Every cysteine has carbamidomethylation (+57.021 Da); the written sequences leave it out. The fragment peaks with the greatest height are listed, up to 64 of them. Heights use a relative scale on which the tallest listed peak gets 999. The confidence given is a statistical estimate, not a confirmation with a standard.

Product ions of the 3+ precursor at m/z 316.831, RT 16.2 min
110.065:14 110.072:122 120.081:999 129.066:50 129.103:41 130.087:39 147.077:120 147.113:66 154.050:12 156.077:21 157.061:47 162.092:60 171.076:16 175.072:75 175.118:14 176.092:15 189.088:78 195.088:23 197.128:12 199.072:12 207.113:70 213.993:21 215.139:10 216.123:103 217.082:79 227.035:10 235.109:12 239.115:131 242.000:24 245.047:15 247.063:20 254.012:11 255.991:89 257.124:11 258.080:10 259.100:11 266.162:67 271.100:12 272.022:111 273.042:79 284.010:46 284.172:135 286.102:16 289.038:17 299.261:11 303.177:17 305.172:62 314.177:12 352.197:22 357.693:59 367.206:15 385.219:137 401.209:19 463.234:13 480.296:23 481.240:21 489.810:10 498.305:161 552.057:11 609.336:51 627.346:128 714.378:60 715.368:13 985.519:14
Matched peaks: y1 +K = 147.113, y2 +H = 284.172, y3 +T = 385.219, y4 +I = 498.305, y5 +E = 627.346, y5^2 = 314.177, y6 +S = 714.378, y6^2 = 357.693, y7^2 +S = 401.209, b2 +FS = 235.109, y1-18 = 129.103, y1-17 = 130.087, y2-18 = 266.162, y3-18 = 367.206, y4-18 = 480.296, y5-18 = 609.336, y5-18^2 = 305.172, a2 = 207.113, internal-SS-28 = 147.077, internal-SS-18 = 157.061, internal-SS = 175.072, internal-SE-28 = 189.088, internal-IT-18 = 197.128, internal-SE-18 = 199.072, internal-IT = 215.139, internal-SE = 217.082, internal-TH = 239.115, internal-ITH = 352.197, internal-EITH = 481.240, immonium H = 110.072, immonium F = 120.081
Peptide call: FSSEITHK [very strong]
Mods: none
Chemical formula: C42H65N11O14
Calculated monoisotopic mass: 947.4712 Da
Share of listed intensity explained: 76%
Protein match: E3 ubiquitin-protein ligase UBR2 (UBR2, Q8IWV8)
Position in protein: 733-740
Organism: Homo sapiens
Residues the ladder does not order: none

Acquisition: Sample species: Homo sapiens. Peptides were produced with trypsin as the protease. MS2 fragmentation method: HCD.